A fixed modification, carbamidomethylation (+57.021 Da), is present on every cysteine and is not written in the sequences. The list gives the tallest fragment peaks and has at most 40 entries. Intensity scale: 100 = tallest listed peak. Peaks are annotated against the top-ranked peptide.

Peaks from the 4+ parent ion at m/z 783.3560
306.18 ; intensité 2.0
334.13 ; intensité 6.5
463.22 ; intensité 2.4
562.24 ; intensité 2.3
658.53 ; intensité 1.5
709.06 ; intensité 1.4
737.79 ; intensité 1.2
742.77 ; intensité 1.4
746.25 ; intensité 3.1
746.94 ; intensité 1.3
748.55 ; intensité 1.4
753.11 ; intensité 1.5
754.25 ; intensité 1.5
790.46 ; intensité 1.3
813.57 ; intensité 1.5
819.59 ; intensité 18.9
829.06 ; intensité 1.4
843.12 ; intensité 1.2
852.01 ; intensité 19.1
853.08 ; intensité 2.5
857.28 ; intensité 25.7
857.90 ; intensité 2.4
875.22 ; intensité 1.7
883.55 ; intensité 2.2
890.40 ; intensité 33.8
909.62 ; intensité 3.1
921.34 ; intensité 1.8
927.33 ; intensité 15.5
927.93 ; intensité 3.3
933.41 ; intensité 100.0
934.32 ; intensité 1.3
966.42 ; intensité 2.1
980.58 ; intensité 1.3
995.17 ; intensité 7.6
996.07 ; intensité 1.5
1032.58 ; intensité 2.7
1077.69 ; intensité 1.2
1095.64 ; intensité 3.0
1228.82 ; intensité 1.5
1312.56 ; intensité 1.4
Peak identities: y9 = 1032.58; y15(2+) = 852.01; y16(2+) +D = 909.62; y17(2+) +I = 966.42; y22(3+) = 819.59; y23(3+) +I = 857.28; y24(3+) +V = 890.40; y25(3+) +E = 933.41; y26(3+) +W = 995.17; b2 +FW = 334.13; b3 +E = 463.22; b4 +V = 562.24; y25-H2O(3+) = 927.33; a2 = 306.18
Leading candidate: FWEVISDEHGIDPTGS[+27.9949]YHGDSDLQLER
Estimated confidence: 0.60
Lower-ranked matches: FWEVISDEHGIDPT[+27.9949]GSYHGDSDLQLER (confidence 0.10); FWEVISDEHGIDPTGSYHGDS[+27.9949]DLQLER (confidence 0.10)
Too few site-determining ions to place the modification firmly.
Observed mass: 3129.395 Da

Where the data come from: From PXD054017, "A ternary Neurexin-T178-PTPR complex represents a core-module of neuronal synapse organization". The study's record names Mus musculus and Rattus norvegicus. Recorded for this sample: material: brain membrane fraction; treatment: affinity purification with anti-RTN4R; method: Orbitrap Elite, CID top10. Enzyme: trypsin. Low-resolution MS/MS; allow 0.5 m/z on fragment masses.